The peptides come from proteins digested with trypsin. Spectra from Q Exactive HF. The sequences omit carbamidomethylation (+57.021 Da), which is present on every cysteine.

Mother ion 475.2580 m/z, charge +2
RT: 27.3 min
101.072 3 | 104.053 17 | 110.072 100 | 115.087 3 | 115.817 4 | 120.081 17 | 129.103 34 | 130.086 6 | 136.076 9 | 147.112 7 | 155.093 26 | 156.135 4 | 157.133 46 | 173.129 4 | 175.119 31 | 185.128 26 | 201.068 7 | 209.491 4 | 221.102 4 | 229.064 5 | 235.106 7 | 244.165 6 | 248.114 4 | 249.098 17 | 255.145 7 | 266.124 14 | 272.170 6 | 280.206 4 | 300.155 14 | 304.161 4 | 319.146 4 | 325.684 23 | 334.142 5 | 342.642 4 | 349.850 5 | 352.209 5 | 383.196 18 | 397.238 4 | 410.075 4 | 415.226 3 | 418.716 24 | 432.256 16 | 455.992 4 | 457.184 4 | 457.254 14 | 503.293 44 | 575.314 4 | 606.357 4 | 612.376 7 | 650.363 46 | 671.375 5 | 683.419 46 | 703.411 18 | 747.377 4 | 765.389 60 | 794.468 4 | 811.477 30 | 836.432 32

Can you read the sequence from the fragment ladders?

The uncharged mass of the precursor at m/z 475.2580 (2+) is 948.501 Da.

y series | from C-terminus | start H2O + H+ (19.018):
y1 175.119: +156.101 = R
y2 304.161: +129.042 = E
y3 432.256: +128.095 = K
y4 503.293: +71.037 = A
y5 650.363: +147.070 = F
y6 765.389: +115.026 = D
y7 836.432: +71.043 = A
From the end of the y ladder to the whole peptide (MH+): 113.08 = L/I

Series: b; read from: N-terminus; start: a proton (1.007):
b2 185.128: +184.121 = a gap consistent with A + L/I
b3 300.155: +115.027 = D

Match = LADFAKER, mass (calc.) = 948.503 Da. The ladders do not distinguish L from I.

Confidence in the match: 99%
Assigned peaks:
| m/z | ion |
|---|---|
| 120.081 | imm(F) |
| 157.133 | a2+ |
| 175.119 | y1+ |
| 185.128 | b2+ |
| 300.155 | b3+ |
| 304.161 | y2+ |
| 325.684 | y5++ |
| 334.142 | int(ADF) |
| 383.196 | y6++ |
| 415.226 | y3-NH3+ |
| 418.716 | y7++ |
| 432.256 | y3+ |
| 503.293 | y4+ |
| 650.363 | y5+ |
| 747.377 | y6-H2O+ |
| 765.389 | y6+ |
| 836.432 | y7+ |